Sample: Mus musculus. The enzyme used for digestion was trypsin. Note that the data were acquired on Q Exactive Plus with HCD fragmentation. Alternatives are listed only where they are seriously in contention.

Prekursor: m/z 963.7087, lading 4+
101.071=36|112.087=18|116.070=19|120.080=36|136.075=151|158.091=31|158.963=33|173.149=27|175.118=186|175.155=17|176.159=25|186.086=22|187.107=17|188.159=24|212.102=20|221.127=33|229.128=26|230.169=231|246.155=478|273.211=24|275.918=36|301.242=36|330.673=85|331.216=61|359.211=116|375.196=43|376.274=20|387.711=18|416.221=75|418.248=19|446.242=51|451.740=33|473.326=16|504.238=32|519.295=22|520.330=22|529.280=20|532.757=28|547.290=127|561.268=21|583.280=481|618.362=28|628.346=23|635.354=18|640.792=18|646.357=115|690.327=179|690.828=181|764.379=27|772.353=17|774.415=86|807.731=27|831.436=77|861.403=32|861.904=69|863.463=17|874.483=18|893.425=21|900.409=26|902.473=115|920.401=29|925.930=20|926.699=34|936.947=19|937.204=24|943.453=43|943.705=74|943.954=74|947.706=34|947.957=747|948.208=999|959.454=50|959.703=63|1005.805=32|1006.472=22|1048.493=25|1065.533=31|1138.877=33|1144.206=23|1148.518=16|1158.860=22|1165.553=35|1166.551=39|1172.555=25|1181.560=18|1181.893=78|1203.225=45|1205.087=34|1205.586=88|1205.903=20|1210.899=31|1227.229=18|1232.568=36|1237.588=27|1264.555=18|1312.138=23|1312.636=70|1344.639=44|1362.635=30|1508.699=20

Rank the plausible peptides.
[TMT6plex]-ESTVQGAYSSEEM[Oxidation]K[TMT6plex]EGGIDVDTFQEREEAR
Est. probability: 0.99
Runners-up: none found

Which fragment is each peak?
m/z 583.280: y_9++
m/z 246.155: y_2
m/z 230.169: intact tag
m/z 175.118: y_1
m/z 690.828: y_11++ 13C
m/z 690.327: y_11++
m/z 136.075: imm Y
m/z 547.290: b_3
m/z 359.211: b_1
m/z 646.357: b_4
m/z 902.473: b_7
m/z 774.415: b_5
m/z 330.673: y_5++
m/z 831.436: b_6
m/z 959.703: precursor-NH3++++ 13C
m/z 331.216: a_1
m/z 446.242: b_2
m/z 959.454: precursor-NH3++++
m/z 375.196: y_3
m/z 1166.551: y_9 13C
m/z 120.080: imm F
m/z 101.071: imm Q
m/z 1165.553: y_9
m/z 947.706: precursor-CH4SO++++
m/z 861.403: y_15++
m/z 504.238: y_4
m/z 1065.533: b_8
m/z 158.091: y_1-NH3
m/z 618.362: a_4
m/z 532.757: y_8++
m/z 900.409: y_7-NH3
m/z 229.128: y_2-NH3
m/z 628.346: b_4-H2O
m/z 186.086: internal QG
m/z 519.295: a_3
m/z 529.280: b_3-H2O
m/z 925.930: y_16++
m/z 418.248: a_2
m/z 874.483: a_7
m/z 112.087: imm R-NH3
m/z 640.792: y_10++
m/z 772.353: y_6-NH3
m/z 1148.518: y_9-NH3

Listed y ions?
y1, y2, y3, y4, y5, y8, y9, y10, y11, y15 and y16.

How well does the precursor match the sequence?
Referenced to the computed m/z of 963.7125, the error is -3.9 ppm.

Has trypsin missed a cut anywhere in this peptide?
Cleavage was missed after K14 and R26, for a total of 2.

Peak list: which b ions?
b1, b2, b3, b4, b5, b6, b7 and b8.